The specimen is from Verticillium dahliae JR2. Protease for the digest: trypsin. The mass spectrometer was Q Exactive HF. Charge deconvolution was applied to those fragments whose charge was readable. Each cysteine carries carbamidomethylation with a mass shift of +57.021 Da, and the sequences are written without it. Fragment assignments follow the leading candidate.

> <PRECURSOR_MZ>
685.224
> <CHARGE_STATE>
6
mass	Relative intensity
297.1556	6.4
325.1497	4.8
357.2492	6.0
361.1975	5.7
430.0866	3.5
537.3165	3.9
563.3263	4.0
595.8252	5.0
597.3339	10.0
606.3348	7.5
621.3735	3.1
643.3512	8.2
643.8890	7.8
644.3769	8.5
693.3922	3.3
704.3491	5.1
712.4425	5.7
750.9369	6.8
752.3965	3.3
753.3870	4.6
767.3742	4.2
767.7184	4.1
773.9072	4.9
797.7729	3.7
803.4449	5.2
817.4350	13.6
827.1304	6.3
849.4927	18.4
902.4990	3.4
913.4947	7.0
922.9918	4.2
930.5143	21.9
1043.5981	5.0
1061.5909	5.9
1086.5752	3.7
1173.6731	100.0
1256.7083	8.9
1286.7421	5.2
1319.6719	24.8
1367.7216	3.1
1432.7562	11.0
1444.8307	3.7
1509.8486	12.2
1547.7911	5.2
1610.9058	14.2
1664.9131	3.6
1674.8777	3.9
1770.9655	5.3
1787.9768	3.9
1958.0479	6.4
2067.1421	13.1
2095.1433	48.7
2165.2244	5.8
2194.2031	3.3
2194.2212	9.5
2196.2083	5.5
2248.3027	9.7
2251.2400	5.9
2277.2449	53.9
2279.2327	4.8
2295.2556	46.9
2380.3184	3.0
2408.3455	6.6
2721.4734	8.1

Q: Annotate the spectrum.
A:
357.2492 y3+ +LPK
712.4425 y6+ +QNL
849.4927 y7+ +H
1173.6731 y10+ +PNI
1286.7421 y11+ +L
643.8890 y11++
563.3263 b5+
1061.5909 b9+
595.8252 b10++ +E
1319.6719 b11+ +E
1432.7562 b12+ +L
773.9072 b13++ +N
1674.8777 b14+ +K
1787.9768 b15+ +L
2095.1433 b18+ +LGH
2194.2031 b19+ +V
2295.2556 b20+ +T
2408.3455 b21+ +I
803.4449 b21+++
827.1304 b22+++ +A
2721.4734 b25+ +QGG
1610.9058 y15-NH3+
361.1975 b3-H2O+
1770.9655 b15-NH3+
2277.2449 b20-H2O+
2067.1421 a18+
704.3491 internal PNIHQN

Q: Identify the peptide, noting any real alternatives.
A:
1. HLQLAIRNDEELNKLLGHVTIAQGGVLPNIHQNLLPK, 99%